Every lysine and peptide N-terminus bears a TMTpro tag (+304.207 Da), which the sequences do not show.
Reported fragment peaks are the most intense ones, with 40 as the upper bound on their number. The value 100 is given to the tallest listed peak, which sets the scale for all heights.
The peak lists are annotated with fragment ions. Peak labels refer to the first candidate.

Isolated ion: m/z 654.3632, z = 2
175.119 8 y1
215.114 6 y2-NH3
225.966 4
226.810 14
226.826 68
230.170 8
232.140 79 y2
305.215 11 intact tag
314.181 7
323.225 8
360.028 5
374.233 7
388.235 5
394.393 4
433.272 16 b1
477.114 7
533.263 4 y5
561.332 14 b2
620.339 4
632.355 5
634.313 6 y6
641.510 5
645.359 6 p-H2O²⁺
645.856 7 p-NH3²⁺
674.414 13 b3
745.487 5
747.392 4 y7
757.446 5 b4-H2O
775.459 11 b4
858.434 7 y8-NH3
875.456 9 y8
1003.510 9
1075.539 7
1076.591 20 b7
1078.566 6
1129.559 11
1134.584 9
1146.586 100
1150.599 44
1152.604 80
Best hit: QQLTVSDGR (prob. 99%)
PTMs: only the fixed ones; Elemental formula: C48[13C]7H95N15[15N]2O19; Calculated monoisotopic mass: 1306.7166 Da; Mass error: -3.6 ppm; Explained intensity: 35%; Bond coverage: 6 of 8; Observed mass: 1306.712 Da

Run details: Digested with trypsin. Instrument used: Orbitrap Fusion Lumos.